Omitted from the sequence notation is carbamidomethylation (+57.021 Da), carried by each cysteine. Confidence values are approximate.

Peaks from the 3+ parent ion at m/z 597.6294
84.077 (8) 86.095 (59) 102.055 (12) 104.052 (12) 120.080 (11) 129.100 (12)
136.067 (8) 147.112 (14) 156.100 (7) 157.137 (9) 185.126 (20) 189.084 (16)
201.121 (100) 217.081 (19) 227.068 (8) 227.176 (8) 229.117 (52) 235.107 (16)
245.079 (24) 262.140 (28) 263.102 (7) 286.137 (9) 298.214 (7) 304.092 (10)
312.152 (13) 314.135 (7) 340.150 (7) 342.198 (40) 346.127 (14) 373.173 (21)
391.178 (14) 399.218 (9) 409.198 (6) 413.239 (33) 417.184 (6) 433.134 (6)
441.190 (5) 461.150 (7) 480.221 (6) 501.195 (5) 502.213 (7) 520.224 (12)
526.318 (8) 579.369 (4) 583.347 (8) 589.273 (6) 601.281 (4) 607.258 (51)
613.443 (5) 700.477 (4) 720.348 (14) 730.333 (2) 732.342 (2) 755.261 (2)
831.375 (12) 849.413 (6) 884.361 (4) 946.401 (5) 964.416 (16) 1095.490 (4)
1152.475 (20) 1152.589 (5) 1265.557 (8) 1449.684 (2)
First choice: DIIAILGMDELSEEDK [99%]
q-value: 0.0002; Measured neutral mass: 1789.866 Da; Stretches of unproven order: D1-I2, G7-M8, D9-E10
Peak assignments:
86.095 → immonium L/I
102.055 → immonium E
104.052 → immonium M
129.100 → y1-H2O
147.112 → y1
157.137 → internal IA-CO
185.126 → internal IA
189.084 → internal SE-CO
201.121 → a2
217.081 → internal SE
227.068 → internal DE-H2O
227.176 → internal II
229.117 → b2
245.079 → internal DE
262.140 → y2
298.214 → internal IIA
304.092 → internal GMD
342.198 → b3
346.127 → internal SEE
373.173 → y3-H2O
391.178 → y3
413.239 → b4
417.184 → internal LGMD
433.134 → internal GMDE
461.150 → internal SEED
502.213 → y4-H2O
520.224 → y4
526.318 → b5
607.258 → y5
720.348 → y6
831.375 → y7-H2O
946.401 → y8-H2O
964.416 → y8
1152.475 → y10
1265.557 → y11
1449.684 → y13

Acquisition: Protease for the digest: trypsin.